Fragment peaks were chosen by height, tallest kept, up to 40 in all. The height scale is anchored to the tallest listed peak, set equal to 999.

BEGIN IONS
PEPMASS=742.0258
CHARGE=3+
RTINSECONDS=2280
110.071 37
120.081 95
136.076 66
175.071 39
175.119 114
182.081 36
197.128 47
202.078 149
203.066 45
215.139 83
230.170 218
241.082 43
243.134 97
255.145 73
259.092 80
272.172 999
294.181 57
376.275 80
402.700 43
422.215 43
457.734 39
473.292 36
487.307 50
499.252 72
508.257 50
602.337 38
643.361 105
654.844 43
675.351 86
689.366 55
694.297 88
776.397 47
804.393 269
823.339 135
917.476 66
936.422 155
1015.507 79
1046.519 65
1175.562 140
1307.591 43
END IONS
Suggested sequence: DSDK[+229.1629]EIEEIIEFC[+57.0215]DPR, 0.99
Chemical formula: C92[13C]4H151N22[15N]O35S
Calculated monoisotopic mass: 2223.0568 Da
Matched intensity: 78%
Neutral mass: 2223.056 Da
Order not shown by the fragments: D1-S2, D3-K4, F12-D14
Fragment ions: 120.08 Imm-F, 175.07 a2, 175.12 y1, 203.07 b2, 215.14 EI-CO internal, 230.17 tag ion, 241.08 EE-H2O internal, 243.13 EI internal, 255.15 y2-NH3, 259.09 EE internal, 272.17 y2, 402.70 b5²⁺, 473.29 DK[+229.1629] internal, 487.31 K[+229.1629]E internal, 602.34 DK[+229.1629]E internal, 675.35 b4, 689.37 SDK[+229.1629]E internal, 694.30 y5, 776.40 a5, 804.39 b5, 823.34 y6, 917.48 b6, 936.42 y7, 1046.52 b7, 1175.56 b8, 1307.59 y10

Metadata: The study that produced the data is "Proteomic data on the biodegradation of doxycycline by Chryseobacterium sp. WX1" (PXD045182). Organism(s): Chryseobacterium sp. P567. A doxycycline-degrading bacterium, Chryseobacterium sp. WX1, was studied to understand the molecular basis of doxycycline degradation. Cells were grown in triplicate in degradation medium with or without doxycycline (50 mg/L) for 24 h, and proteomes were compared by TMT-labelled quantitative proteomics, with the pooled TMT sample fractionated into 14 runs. The sample: strain: WX1; material: cells; time: 24 h; medium: doxycycline degradation medium. Peptides were produced with trypsin as the protease. Recorded with HCD fragmentation (instrument: Orbitrap Exploris 480).